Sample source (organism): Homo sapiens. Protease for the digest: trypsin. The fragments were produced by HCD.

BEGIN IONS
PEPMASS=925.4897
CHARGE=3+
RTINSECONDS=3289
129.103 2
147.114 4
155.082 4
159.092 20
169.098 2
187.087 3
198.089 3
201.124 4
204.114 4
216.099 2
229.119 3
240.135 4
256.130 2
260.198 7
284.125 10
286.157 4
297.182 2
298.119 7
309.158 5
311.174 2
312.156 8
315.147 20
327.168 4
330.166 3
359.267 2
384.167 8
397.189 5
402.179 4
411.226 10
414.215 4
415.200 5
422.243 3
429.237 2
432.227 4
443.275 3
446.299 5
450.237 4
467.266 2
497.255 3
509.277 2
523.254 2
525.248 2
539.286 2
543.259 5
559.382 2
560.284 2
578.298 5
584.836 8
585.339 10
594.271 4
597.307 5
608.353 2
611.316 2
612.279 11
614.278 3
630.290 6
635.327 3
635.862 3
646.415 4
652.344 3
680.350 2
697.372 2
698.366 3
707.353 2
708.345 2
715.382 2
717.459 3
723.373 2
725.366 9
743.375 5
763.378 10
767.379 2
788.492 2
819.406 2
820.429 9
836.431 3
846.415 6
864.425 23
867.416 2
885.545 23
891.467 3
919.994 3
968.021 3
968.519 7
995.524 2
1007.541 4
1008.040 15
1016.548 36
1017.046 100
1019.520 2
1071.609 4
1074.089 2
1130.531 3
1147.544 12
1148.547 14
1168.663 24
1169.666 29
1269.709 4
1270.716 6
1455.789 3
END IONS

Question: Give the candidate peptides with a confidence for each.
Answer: EVWQSLPPGPTQGQTPGEPAASLSVLK
Reliability: 99%

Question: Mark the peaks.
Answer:
- 147.114: y1+
- 260.198: y2+
- 359.267: y3+
- 446.299: y4+
- 559.382: y5+
- 646.415: y6+
- 717.459: y7+
- 788.492: y8+
- 885.545: y9+
- 443.275: y9++
- 1071.609: y11+
- 1168.663: y12+
- 584.836: y12++
- 1269.709: y13+
- 968.021: y20++
- 1016.548: y21++
- 229.119: b2+
- 415.200: b3+
- 543.259: b4+
- 630.290: b5+
- 743.375: b6+
- 129.103: y1-H2O+
- 1007.541: y21-H2O++
- 397.189: b3-H2O+
- 525.248: b4-H2O+
- 612.279: b5-H2O+
- 725.366: b6-H2O+
- 201.124: a2+
- 715.382: a6+
- 240.135: int PAA
- 256.130: int GPT
- 284.125: int PGE
- 309.158: int PTQ-H2O
- 327.168: int PTQ
- 384.167: int WQS-H2O
- 402.179: int WQS
- 414.215: int VWQ
- 450.237: int PPGPT
- 523.254: int PGEPAA
- 578.298: int PPGPTQ
- 159.092: imm W
- 585.339: y12++ isotope
- 1169.666: y12+ isotope
- 1270.716: y13+ isotope